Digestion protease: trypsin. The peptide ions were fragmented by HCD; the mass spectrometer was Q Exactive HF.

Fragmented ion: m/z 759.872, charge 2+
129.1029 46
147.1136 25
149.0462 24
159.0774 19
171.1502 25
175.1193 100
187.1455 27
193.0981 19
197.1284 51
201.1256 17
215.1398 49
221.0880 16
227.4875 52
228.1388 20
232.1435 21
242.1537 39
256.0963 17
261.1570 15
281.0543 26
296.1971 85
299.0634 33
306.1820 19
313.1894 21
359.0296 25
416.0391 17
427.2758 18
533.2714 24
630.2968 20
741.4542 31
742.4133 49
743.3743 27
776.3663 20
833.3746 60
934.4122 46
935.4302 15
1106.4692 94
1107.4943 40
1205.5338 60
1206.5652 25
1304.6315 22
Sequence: ITVVD[Carbamidomethyl]TGGGEGSGANK
Estimated probability: 90%
Formula: C61H103N19O26; Theoretical neutral mass: 1517.7322 Da; Explained intensity: 49%; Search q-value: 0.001; Precursor neutral mass: 1517.729 Da; Residues the ladder does not order: I1-T2, G8-E10, G11-A14
Fragment assignments: 1106.4692 is y12 | 296.1971 is b3-H2O | 833.3746 is y10 | 1205.5338 is y13 | 197.1284 is b2-H2O | 215.1398 is b2 | 934.4122 is y11 | 129.1029 is y1-H2O | 187.1455 is a2 | 147.1136 is y1 | 533.2714 is y6 | 1304.6315 is y14 | 776.3663 is y9 | 159.0774 is internal TG | 201.1256 is internal TV | 261.1570 is y2